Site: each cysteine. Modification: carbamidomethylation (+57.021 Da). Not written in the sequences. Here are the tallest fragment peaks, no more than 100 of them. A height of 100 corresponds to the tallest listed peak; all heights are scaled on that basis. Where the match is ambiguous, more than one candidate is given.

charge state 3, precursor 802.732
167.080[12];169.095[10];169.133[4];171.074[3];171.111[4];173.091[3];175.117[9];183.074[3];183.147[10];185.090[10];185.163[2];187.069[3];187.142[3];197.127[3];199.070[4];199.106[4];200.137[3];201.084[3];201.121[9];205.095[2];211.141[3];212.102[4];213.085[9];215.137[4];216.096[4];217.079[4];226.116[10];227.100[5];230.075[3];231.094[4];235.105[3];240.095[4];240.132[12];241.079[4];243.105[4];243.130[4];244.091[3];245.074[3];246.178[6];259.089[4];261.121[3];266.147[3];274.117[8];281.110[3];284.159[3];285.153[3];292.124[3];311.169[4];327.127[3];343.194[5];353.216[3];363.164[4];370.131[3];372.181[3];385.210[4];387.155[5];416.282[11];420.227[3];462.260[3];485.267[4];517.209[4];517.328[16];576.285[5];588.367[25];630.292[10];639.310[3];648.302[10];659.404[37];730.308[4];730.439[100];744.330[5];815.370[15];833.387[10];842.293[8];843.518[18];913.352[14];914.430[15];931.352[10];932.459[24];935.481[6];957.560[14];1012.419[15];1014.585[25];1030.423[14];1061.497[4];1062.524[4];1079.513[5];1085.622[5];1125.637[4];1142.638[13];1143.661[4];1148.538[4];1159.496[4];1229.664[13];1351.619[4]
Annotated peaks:
- 730.439: y8
- 659.404: y7
- 1014.585: y11
- 588.367: y6
- 932.459: b10-H3PO4
- 843.518: y9
- 517.328: y5
- 1012.419: b10-H2O
- 1030.423: b10
- 913.352: b9-H2O
- 957.560: y10
- 1229.664: y14
- 1142.638: y13
- 416.282: y4
- 648.302: b6-H3PO4
- 931.352: b9
- 833.387: b9-H3PO4
- 274.117: int. FSG-H2O
- 246.178: y2
- 1085.622: y12
- 1079.513: b11-H3PO4
- 343.194: int. ATGL
- 216.096: int. SGA
- 240.095: b2-H2O
- 1159.496: b11-H2O
- 363.164: int. FSGA
- 241.079: b2-NH3
- 243.105: int. AGN
- 1351.619: b15-H3PO4
- 171.111: int. LG
- 235.105: int. FS
- 173.091: int. AT
- 285.153: int. GNI
- 292.124: int. FSG
Possible identities:
1) EQAS(ph)HLGGAVFSGAGNIAAATGLVK - 99%
Mods: phosphorylation on S4
Formula: C101H165N30O36P
Intensity explained: 59%
Backbone bonds with an ion: 14 of 24
Observed mass: 2405.174 Da
Stretches of unproven order: E1-A9, G22-L23, V24-K25

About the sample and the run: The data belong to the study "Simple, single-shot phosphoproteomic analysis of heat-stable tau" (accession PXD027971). Species listed for the study: Macaca mulatta and Rattus norvegicus. Conditions of this sample: material: dorsolateral prefrontal cortex; time: 7 years of age; age group: young; extract: heat-stable fraction, TiO2 phosphopeptide enrichment. Enzyme: trypsin. The data come from Q Exactive.